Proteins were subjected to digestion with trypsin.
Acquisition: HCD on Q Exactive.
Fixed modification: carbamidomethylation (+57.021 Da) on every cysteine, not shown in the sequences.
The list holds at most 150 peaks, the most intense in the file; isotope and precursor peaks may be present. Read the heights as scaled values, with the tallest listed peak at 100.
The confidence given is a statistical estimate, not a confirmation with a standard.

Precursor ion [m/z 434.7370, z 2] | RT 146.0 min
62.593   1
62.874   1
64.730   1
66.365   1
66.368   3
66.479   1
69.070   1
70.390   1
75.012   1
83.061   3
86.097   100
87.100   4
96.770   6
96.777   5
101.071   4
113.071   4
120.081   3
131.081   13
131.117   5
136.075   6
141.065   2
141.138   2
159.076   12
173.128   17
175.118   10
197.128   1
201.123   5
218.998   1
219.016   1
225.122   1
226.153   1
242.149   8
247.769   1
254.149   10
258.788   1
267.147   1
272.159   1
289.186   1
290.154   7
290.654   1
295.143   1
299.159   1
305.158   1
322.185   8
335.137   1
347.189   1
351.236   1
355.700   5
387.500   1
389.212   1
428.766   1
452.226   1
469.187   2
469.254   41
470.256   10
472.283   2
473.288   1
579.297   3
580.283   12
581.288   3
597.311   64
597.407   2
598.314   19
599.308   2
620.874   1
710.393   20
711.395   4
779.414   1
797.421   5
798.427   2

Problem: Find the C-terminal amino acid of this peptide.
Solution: That is arginine (R).

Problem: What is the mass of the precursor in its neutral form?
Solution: 867.459 Da, obtained as 2 × (m/z − 1.00728).

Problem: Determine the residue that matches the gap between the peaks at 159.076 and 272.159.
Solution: That is a gap of 113.083, so it matches leucine or isoleucine (L/I) (residue mass 113.084).

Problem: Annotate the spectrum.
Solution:
175.118: y1
322.185: y2
469.254: y3
597.311: y4
299.159: y4^2
710.393: y5
355.700: y5^2
797.421: y6
159.076: b2
272.159: b3
305.158: y2-17
452.226: y3-17
579.297: y4-18
580.283: y4-17
347.189: y5-17^2
779.414: y6-18
141.065: b2-18
254.149: b3-18
131.081: a2
173.128: int(SI-28)
201.123: int(SI)
242.149: int(IQ)
267.147: int(FF-28)
295.143: int(FF)
86.097: immonium L/I
101.071: immonium Q
120.081: immonium F
87.100: immonium L/I M+1
470.256: y3 M+1
581.288: y4-17 M+1
598.314: y4 M+1
711.395: y5 M+1
798.427: y6 M+1

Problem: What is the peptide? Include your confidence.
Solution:
1. ASIQFFR (prob. 99%)

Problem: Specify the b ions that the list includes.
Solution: b2 and b3.

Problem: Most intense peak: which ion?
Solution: m/z 86.097 is assigned as immonium L/I, that is, the immonium ion of leucine or isoleucine.

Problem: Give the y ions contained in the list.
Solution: y1, y2, y3, y4, y5 and y6.

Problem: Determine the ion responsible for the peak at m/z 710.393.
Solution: At m/z 710.393: y5, corresponding to the last 5 residues (IQFFR), charge 1+.